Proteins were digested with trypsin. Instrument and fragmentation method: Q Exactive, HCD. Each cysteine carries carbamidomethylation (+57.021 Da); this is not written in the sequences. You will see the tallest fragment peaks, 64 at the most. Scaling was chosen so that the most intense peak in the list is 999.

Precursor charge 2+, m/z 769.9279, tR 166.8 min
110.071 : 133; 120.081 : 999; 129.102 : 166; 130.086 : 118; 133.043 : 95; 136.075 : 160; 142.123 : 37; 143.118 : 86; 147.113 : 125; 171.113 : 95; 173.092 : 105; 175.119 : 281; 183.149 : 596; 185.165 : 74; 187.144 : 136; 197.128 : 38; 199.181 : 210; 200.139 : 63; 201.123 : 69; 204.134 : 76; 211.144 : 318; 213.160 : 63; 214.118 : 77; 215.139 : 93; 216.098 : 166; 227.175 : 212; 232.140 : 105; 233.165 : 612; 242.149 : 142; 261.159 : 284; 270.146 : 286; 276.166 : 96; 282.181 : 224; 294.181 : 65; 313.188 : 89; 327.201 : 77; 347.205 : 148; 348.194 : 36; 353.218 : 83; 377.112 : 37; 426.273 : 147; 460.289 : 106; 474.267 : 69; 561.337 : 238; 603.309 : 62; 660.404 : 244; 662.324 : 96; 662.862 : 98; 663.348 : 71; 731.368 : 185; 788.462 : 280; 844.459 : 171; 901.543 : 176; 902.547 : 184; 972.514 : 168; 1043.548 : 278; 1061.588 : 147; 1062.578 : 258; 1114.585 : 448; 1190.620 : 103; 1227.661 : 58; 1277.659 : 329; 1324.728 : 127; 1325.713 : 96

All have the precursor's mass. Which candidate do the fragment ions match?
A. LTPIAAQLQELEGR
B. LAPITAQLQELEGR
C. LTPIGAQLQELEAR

(A)
For the b and y ions, the match counts are 13 for A, 9 for B and 6 for C.

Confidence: 0.99
Ion assignments: y1 175.119; y2 232.140; y4 474.267; y5 603.309; y6 731.368; y7 844.459; y8 972.514; y9 1043.548; y10 1114.585; y11 1227.661; y12 1324.728; y12^2+ 662.862; b2 215.139; b2-18 197.128; b3-18 294.181; a2 187.144; int(PIA) 282.181; int(AQL) 313.188; int(PIAA) 353.218